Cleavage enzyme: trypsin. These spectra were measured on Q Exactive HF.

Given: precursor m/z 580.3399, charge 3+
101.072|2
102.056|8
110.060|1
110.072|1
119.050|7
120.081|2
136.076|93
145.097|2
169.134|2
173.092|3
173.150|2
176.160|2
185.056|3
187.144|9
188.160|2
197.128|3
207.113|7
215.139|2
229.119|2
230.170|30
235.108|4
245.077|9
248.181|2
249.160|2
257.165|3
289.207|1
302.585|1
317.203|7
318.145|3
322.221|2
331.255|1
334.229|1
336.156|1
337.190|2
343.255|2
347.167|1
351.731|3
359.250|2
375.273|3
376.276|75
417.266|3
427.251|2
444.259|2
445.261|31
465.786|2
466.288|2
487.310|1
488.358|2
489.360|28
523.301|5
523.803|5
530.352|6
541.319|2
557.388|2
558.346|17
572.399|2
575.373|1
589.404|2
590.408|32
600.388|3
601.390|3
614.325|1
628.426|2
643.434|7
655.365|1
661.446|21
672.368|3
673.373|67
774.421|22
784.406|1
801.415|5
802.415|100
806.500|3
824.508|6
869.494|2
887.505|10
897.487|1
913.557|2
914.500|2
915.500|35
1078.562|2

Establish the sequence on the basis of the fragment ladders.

The precursor's neutral mass is 1737.998 Da, given m/z 580.3399 and charge 3+.

y series, read from the C-terminus, beginning at water plus a proton (19.018):
y1 376.276: +357.258 = K(+229.16)
y2 489.360: +113.084 = L/I
y3 590.408: +101.048 = T
y4 661.446: +71.038 = A
y5 824.508: +163.062 = Y
From the last y ion to the intact peptide (MH+): 914.50 = a gap, not read here

The b-ion series, read from the N-terminus, with a start of 1.007 (one proton):
b1 317.203: +316.196 = S with the terminal +229.16
b2 445.261: +128.058 = Q
b3 558.346: +113.085 = L/I
b4 673.373: +115.027 = D
b5 802.415: +129.042 = E
b6 915.500: +113.085 = L/I
b7 1078.562: +163.062 = Y

The peptide matched here is [TMT6plex]-SQIDELYATIK[TMT6plex]; its mass is calculated as 1737.992 Da. Caveat: nothing in these steps tells L from I.

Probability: 0.99
Identified fragments: 101.072 (immonium Q), 102.056 (immonium E), 136.076 (immonium Y), 145.097 (internal AT-CO), 173.092 (internal AT), 187.144 (internal TI-CO), 197.128 (internal TI-H2O), 207.113 (internal YA-CO), 215.139 (internal TI), 229.119 (internal ID), 230.170 (cleaved tag), 235.108 (internal YA), 245.077 (internal DE), 289.207 (a1+), 317.203 (b1+), 318.145 (internal YAT-H2O), 322.221 (y4-H2O++), 336.156 (internal YAT), 359.250 (y1-NH3+), 376.276 (y1+), 417.266 (a2+), 427.251 (b2-H2O+), 445.261 (b2+), 489.360 (y2+), 530.352 (a3+), 541.319 (b3-NH3+), 558.346 (b3+), 572.399 (y3-H2O+), 590.408 (y3+), 643.434 (y4-H2O+), 655.365 (b4-H2O+), 661.446 (y4+), 673.373 (b4+), 774.421 (a5+), 784.406 (b5-H2O+), 802.415 (b5+), 806.500 (y5-H2O+), 824.508 (y5+), 887.505 (a6+), 897.487 (b6-H2O+), 915.500 (b6+), 1078.562 (b7+)